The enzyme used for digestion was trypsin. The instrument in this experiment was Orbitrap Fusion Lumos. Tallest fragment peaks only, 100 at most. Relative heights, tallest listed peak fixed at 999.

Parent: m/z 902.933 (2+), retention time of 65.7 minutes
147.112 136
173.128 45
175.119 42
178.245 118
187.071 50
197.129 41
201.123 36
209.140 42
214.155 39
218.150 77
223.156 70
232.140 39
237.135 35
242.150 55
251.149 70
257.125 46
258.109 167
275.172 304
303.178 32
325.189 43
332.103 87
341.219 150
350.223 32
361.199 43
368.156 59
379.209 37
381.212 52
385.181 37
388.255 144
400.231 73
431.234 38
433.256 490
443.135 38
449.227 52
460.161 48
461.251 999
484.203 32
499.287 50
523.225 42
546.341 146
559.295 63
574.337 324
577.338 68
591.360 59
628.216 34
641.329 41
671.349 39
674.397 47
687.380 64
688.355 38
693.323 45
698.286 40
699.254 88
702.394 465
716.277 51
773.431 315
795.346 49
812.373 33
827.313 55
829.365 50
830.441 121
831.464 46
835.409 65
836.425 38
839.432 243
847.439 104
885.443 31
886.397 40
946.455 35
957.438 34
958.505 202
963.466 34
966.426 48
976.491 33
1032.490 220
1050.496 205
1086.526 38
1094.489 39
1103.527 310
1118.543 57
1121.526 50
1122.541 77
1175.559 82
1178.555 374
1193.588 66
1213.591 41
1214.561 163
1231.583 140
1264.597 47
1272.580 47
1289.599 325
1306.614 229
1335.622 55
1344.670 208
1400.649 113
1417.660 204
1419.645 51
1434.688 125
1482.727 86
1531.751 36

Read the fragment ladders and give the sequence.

Charge 2+ and m/z 902.933 put the neutral mass of the precursor at 1803.851 Da.

From a start of water plus a proton (19.018), the y ions read from the C-terminal end:
y1 175.119: +156.101 = R
y2 232.140: +57.021 = G
y3 303.178: +71.038 = A
y4 431.234: +128.056 = Q
y5 559.295: +128.061 = Q
y7 835.409: +276.114 = a gap consistent with E + F
y8 963.466: +128.057 = Q
y9 1050.496: +87.030 = S
y10 1121.526: +71.030 = A
y11 1178.555: +57.029 = G
y12 1306.614: +128.059 = Q
Mass difference, last y ion to MH+: 498.24 = unidentified residues

Take a proton (1.007) as the start and read the b series from the N-terminus:
b(n) 187.071: +186.064 = a gap consistent with W, or A + D, or E + G
b(n) 258.109: +71.038 = A

Joining the ladders at b 258.109 and y 1306.614: 241.14 = a gap consistent with L/I + Q

These steps get as far as <186.064>A<241.14>QGASQ<276.114>QQAGR, leaving the gaps open.

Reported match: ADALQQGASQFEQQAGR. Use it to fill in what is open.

- AD: calculated 186.064, observed 186.064
- LQ: calculated 241.143, observed 241.14
- FE: calculated 276.111, observed 276.114
Peptide mass: 1803.850 Da (calculated).

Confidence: firm
Fragment annotation: 175.119 -> y(1); 232.140 -> y(2); 303.178 -> y(3); 431.234 -> y(4); 559.295 -> y(5); 835.409 -> y(7); 963.466 -> y(8); 1050.496 -> y(9); 1121.526 -> y(10); 1178.555 -> y(11); 1306.614 -> y(12); 187.071 -> b(2); 258.109 -> b(3); 1032.490 -> y(9)-18; 1103.527 -> y(10)-18; 257.125 -> int(QGA); 385.181 -> int(QQGA)
Another precursor seems to contribute: SLTGGGDEEAPVTGNSHVSAGPVGVAAAENHAGVDGAPR/4 at m/z 903.43, with 201.123 -> b(2); 400.231 -> y(4); 671.349 -> y(7); 1214.561 -> b(13); 1264.597 -> y(13)